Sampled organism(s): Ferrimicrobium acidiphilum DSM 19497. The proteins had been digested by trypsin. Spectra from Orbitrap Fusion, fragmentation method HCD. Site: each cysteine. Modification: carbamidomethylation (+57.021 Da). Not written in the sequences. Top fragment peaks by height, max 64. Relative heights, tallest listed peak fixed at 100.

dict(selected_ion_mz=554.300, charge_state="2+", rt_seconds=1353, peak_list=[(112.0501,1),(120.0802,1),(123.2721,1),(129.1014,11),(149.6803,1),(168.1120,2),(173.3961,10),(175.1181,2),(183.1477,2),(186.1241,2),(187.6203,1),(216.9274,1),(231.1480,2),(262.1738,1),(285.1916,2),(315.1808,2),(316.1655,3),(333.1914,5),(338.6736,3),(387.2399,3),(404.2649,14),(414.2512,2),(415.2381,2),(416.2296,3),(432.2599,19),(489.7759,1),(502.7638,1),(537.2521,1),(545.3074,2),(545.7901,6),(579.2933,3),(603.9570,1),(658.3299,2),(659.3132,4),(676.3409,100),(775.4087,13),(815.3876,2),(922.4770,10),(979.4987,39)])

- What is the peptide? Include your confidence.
  KGFVPYGPSR 0.99

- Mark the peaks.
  {"y1": 175.1181, "y5": 579.2933, "y6": 676.3409, "y6(2+)": 338.6736, "y7": 775.4087, "y8": 922.4770, "y9": 979.4987, "b2": 186.1241, "b3": 333.1914, "b4": 432.2599, "y6-18": 658.3299, "y6-17": 659.3132, "b2-18": 168.1120, "b3-18": 315.1808, "b3-17": 316.1655, "b4-18": 414.2512, "b4-17": 415.2381, "a4": 404.2649, "prec-17(2+)": 545.7901, "immonium F": 120.0802}

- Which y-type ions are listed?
  y1, y5, y6, y7, y8 and y9.

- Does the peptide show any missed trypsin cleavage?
  1, after K1.

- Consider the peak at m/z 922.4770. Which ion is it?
  The annotation at m/z 922.4770 is y8, which stands for the last 8 residues (FVPYGPSR), charge 1+.

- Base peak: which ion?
  At m/z 676.3409: y6, corresponding to the last 6 residues (PYGPSR), charge 1+.